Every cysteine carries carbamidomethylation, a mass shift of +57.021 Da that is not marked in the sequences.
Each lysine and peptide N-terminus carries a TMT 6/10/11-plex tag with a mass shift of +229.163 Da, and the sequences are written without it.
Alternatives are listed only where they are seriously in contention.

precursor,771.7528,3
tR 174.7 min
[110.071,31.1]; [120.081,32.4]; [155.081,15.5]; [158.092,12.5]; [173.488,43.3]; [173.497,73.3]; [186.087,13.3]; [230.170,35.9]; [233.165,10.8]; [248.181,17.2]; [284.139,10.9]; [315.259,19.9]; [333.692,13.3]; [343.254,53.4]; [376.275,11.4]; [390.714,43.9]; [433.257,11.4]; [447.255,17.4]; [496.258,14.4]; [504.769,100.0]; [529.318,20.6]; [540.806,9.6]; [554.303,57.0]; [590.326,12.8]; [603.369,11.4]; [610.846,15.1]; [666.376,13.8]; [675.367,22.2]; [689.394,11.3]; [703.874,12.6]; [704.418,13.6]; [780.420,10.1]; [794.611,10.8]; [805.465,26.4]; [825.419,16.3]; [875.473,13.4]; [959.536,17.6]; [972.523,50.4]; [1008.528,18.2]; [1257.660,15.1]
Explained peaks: 590.326 y5, 689.394 y6 +V, 875.473 y7 +W, 972.523 y8 +P, 1257.660 y11 +PST, 343.254 b1 +L, 603.369 b3 +PY, 704.418 b4 +T, 805.465 b5 +T, 959.536 b7 +PG, 158.092 y1-NH3, 315.259 a1, 230.170 tag ion
Peptide: LPYTTPGPPSTPWVTNVTR
P(correct): 0.99
Close rivals: nothing close
Mods: only the fixed ones | Molecular formula: C104[13C]4H166N25[15N]O30 | Calculated mass: 2312.2368 Da | Precursor error: -0.1 ppm | Explained intensity: 31% | Backbone bonds with an ion: 10 of 18 | Neutral mass: 2312.237 Da

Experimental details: The origin of the sample is Sus scrofa domesticus. Conditions of this sample: strain: Large White; material: myocardial tissue. Protease: trypsin. Acquired on Orbitrap Fusion with HCD.